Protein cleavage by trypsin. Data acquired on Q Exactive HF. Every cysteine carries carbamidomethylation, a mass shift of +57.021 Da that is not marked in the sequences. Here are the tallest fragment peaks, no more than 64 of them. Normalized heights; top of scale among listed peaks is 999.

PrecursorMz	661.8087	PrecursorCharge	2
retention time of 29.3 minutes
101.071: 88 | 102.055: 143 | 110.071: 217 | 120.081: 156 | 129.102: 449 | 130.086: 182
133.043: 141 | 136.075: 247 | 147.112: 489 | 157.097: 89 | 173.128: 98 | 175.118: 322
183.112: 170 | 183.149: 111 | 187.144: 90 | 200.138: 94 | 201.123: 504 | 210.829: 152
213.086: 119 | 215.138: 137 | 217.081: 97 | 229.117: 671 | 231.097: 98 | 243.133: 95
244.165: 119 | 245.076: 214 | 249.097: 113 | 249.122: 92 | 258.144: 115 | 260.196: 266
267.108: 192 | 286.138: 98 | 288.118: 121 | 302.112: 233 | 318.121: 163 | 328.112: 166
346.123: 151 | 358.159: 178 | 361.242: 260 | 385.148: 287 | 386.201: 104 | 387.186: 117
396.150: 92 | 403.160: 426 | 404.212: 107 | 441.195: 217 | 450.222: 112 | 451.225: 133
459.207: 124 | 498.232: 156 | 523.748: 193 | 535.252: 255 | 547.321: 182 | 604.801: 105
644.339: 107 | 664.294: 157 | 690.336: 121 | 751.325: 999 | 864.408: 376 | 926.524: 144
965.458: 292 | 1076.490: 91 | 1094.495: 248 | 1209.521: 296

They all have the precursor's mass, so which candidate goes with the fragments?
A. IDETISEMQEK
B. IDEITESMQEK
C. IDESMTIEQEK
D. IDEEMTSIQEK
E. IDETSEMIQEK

Answer: A
Matches among the b and y ions: 12 for A, 9 for B, 7 for C, 7 for D and 9 for E.

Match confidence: very strong
Peak identities:
101.07 → imm Q
102.06 → imm E
129.10 → y1-H2O+
130.09 → y1-NH3+
147.11 → y1+
187.14 → internal TI-CO
201.12 → a2+
213.09 → internal ET-H2O
215.14 → internal TI
217.08 → internal SE
229.12 → b2+
231.10 → internal ET
245.08 → internal DE
258.14 → y2-H2O+
328.11 → internal DET-H2O
346.12 → internal DET
358.16 → b3+
386.20 → y3-H2O+
387.19 → y3-NH3+
404.21 → y3+
441.20 → b4-H2O+
459.21 → b4+
535.25 → y4+
664.29 → y5+
751.33 → y6+
864.41 → y7+
965.46 → y8+
1076.49 → y9-H2O+
1094.50 → y9+
1209.52 → y10+